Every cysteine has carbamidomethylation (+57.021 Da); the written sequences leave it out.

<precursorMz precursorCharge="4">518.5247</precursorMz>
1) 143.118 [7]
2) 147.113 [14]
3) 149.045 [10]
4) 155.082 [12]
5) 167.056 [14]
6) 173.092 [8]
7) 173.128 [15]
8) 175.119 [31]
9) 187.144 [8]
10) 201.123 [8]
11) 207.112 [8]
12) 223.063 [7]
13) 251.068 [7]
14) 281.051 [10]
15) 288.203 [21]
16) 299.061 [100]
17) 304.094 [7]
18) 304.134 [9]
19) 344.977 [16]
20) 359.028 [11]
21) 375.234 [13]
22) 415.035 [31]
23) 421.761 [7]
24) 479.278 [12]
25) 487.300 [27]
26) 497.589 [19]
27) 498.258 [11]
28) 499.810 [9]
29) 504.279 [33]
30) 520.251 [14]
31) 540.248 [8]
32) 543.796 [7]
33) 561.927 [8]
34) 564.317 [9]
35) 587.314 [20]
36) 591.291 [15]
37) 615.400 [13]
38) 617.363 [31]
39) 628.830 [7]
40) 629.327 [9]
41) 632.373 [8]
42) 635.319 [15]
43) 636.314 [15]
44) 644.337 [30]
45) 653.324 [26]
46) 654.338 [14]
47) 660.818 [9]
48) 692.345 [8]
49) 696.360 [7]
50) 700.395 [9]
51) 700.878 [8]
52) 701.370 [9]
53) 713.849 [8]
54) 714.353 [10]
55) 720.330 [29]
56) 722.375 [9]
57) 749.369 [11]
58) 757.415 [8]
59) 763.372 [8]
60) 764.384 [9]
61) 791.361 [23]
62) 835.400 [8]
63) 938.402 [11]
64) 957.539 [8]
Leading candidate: EANDKLINSEDNLKAQIR
ID confidence: 99%
Modified residues: none
Elemental formula: C86H147N27O32
Calculated mass: 2070.0705 Da
Mass error: -0.4 ppm
From protein: Uncharacterized protein (pdam_00001018, A0A3M6T619)
Protein positions: 1880-1897
Precursor neutral mass: 2070.070 Da
Explained peaks: 173.092 = a2; 175.119 = y1; 288.203 = y2; 421.761 = y7++; 479.278 = y8++; 487.300 = y4; 540.248 = b5-H2O; 543.796 = y9++; 587.314 = y10++; 615.400 = y5; 644.337 = y11++; 653.324 = b6-H2O; 700.878 = y12++; 720.330 = b13-NH3++; 757.415 = y13++; 957.539 = y8
Likely interfering peptide: RYAEAEAM[Oxidation]IESLR, 3+, precursor 518.92. Ions: 375.234 = y3; 504.279 = y4; 520.251 = b4; 591.291 = b5; 617.363 = y5; 938.402 = b8

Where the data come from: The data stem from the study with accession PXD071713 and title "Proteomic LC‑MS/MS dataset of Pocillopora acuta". The material is from Pocillopora acuta. Conditions of this sample: material: whole larvae (pool of 10); time: stage 4 settler. Protein cleavage by trypsin. The spectra come from Q Exactive HF, and fragmentation was by HCD.